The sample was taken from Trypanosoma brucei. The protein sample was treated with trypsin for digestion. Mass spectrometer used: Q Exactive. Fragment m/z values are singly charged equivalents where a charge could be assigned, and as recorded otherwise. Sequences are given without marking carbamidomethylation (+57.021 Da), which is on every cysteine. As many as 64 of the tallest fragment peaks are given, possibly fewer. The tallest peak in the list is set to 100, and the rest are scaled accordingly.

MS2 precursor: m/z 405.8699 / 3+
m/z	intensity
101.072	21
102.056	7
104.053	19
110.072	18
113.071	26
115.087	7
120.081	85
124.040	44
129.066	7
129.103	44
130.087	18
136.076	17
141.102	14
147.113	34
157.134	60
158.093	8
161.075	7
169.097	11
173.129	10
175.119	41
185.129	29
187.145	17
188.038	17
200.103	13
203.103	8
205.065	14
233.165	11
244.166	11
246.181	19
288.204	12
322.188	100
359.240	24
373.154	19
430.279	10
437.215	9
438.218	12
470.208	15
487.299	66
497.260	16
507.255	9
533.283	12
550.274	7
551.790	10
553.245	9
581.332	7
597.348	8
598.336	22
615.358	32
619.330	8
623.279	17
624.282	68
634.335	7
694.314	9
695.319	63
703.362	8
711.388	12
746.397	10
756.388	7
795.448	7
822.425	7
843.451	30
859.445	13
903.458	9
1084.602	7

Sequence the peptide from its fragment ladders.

Neutral precursor mass: 1214.588 Da, from m/z 405.8699 at charge 3+.

y series, C-terminal end first, starting from the mass of water plus a proton (19.018):
y1 175.119: +156.101 = R
y2 288.204: +113.085 = L/I
y3 359.240: +71.036 = A
y4 430.279: +71.039 = A
y5 487.299: +57.020 = G
y6 615.358: +128.059 = Q
y7 746.397: +131.039 = M
y8 843.451: +97.054 = P
Remainder from the last y ion to MH+: 372.14 = a gap consistent with W + W

b ladder, starting at 1.007 for a proton, read from the N-terminus:
b2 205.065: +204.058 = a gap consistent with G + M(+15.99)
b4 373.154: +168.089 = a gap consistent with A + P
b5 470.208: +97.054 = P

What the steps support is [gap 204.058][gap 168.089]PMQGAALR; they leave the rest open. Leu and Ile weigh the same, so both are written L.

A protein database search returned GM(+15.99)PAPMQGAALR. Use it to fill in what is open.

204.058 = GM(+15.99) (calculated 204.057)
168.089 = PA (calculated 168.090)
Its calculated mass is 1214.590 Da, and the precursor gives 1214.588.

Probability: 99%
Fragment assignments: 101.072: imm Q, 104.053: imm M, 158.093: y1-NH3+, 175.119: y1+, 200.103: int(GAA), 205.065: b2+, 288.204: y2+, 359.240: y3+, 373.154: b4+, 430.279: y4+, 470.208: b5+, 487.299: y5+, 598.336: y6-NH3+, 615.358: y6+, 746.397: y7+, 843.451: y8+